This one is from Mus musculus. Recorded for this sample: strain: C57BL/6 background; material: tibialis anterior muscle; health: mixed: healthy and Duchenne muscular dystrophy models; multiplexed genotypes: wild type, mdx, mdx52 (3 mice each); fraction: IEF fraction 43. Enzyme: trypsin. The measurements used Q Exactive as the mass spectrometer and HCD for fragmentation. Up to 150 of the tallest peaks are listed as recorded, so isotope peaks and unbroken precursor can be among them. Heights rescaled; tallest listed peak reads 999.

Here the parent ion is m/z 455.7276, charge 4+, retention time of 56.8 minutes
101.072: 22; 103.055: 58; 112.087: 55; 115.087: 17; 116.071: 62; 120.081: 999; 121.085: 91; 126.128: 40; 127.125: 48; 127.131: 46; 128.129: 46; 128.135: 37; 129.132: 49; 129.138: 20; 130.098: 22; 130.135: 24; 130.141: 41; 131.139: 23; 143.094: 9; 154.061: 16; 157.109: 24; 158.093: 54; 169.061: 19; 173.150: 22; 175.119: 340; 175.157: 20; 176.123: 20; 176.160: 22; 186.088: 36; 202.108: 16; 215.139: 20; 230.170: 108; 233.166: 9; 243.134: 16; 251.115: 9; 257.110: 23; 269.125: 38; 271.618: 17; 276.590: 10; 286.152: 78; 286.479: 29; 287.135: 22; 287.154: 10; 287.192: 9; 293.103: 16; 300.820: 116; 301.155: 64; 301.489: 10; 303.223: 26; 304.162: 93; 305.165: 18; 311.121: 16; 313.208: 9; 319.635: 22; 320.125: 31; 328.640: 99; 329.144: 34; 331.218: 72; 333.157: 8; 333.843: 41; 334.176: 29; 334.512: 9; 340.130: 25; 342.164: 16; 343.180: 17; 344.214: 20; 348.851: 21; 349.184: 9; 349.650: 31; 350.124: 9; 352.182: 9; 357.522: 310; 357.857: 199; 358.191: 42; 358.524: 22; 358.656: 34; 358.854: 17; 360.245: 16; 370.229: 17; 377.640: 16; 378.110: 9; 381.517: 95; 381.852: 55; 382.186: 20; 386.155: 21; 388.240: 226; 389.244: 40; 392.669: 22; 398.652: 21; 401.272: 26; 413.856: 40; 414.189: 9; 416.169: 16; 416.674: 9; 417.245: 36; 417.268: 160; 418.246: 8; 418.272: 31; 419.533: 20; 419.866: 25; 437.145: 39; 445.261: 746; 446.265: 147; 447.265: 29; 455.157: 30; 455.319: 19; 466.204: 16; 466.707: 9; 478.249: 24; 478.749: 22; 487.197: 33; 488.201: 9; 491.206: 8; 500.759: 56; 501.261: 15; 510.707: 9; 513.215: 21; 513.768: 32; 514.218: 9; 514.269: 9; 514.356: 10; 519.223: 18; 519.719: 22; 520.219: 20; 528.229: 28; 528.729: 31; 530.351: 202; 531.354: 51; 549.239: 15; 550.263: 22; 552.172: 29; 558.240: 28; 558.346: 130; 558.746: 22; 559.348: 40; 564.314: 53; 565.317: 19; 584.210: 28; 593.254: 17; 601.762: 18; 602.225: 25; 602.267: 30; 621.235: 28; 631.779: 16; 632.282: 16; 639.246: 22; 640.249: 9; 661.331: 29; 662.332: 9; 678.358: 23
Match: (+229.16)-TGGLFGQVDNFLER plus a calcium ion in place of two protons (+37.947 Da), site not determined (probable, 90%)
Protein's organism: Mus musculus
Peaks accounted for: 101.072 (imm Q) | 112.087 (imm R-NH3) | 120.081 (imm F) | 121.085 (imm F 13C) | 126.128 (reporter) | 127.125 (reporter) | 127.131 (reporter) | 128.129 (reporter) | 128.135 (reporter) | 129.132 (reporter) | 129.138 (reporter) | 130.135 (reporter) | 130.141 (reporter) | 131.139 (reporter) | 157.109 (y1-H2O) | 158.093 (y1-NH3) | 175.119 (y1) | 176.123 (y1 13C) | 186.088 (int GQ) | 215.139 (int LE-CO) | 230.170 (intact tag) | 243.134 (int LE) | 286.152 (y2-H2O) | 287.135 (y2-NH3) | 287.154 (y2-H2O 13C) | 303.223 (a1) | 304.162 (y2) | 305.165 (y2 13C) | 331.218 (b1) | 333.157 (int FGQ) | 360.245 (a2) | 370.229 (b2-H2O) | 388.240 (b2) | 389.244 (b2 13C) | 416.169 (y6++) | 416.674 (y6++ 13C) | 417.245 (y3) | 417.268 (a3) | 418.246 (y3 13C) | 418.272 (a3 13C) | 445.261 (b3) | 446.265 (b3 13C) | 447.265 (b3 13C2) | 530.351 (a4) | 531.354 (a4 13C) | 549.239 (y9-H2O++) | 558.240 (y9++) | 558.346 (b4) | 558.746 (y9++ 13C) | 559.348 (b4 13C) | 564.314 (y4) | 565.317 (y4 13C) | 631.779 (y10++) | 632.282 (y10++ 13C) | 661.331 (y5-NH3) | 662.332 (y5-NH3 13C) | 678.358 (y5)